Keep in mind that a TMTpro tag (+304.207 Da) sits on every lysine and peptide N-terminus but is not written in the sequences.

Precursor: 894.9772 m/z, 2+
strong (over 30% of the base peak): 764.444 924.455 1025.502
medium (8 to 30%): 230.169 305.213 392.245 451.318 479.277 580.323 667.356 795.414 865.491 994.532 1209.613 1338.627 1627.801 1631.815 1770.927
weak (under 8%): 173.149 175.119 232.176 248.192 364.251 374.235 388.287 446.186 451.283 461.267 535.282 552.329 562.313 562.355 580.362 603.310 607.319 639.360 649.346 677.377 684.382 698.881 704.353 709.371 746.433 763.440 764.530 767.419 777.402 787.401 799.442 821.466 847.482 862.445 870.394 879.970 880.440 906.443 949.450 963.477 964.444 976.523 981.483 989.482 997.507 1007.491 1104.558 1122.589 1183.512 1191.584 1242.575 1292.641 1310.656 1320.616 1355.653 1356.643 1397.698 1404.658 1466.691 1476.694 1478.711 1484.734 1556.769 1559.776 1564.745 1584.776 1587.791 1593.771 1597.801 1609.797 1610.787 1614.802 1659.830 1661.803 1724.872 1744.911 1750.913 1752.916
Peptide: SSTSQETPSEK - very strong
Elemental formula: C62[13C]14H127N15[15N]4O29; Precursor error: +0.0 ppm; Backbone bonds with an ion: 9 of 10; Protein match: Protein FAM210A (Fam210a, Q8BGY7); Residues: 99-109; Neutral mass: 1787.940 Da
Ions assigned:
305.213,whole tag
364.251,a1
392.245,b1
446.186,internal TSQE
451.283,a2
451.318,y1
461.267,b2-H2O
479.277,b2
552.329,a3
562.313,b3-H2O
562.355,y2-H2O
580.323,b3
580.362,y2
639.360,a4
649.346,b4-H2O
667.356,b4
746.433,y4-H2O
764.444,y4
767.419,a5
777.402,b5-H2O
795.414,b5
847.482,y5-H2O
865.491,y5
906.443,b6-H2O
924.455,b6
976.523,y6-H2O
994.532,y6
997.507,a7
1007.491,b7-H2O
1025.502,b7
1122.589,y7
1191.584,b9-H2O
1320.616,b10-H2O
1338.627,b10
1397.698,y10

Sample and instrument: The sample derives from Mus musculus. The sample: strain: C57BL/6J; genotype: wild type; mixed in run: ages 6, 15, 24 and 30 months. The digest was prepared with trypsin. Measurements were performed with Orbitrap Fusion Lumos as the instrument.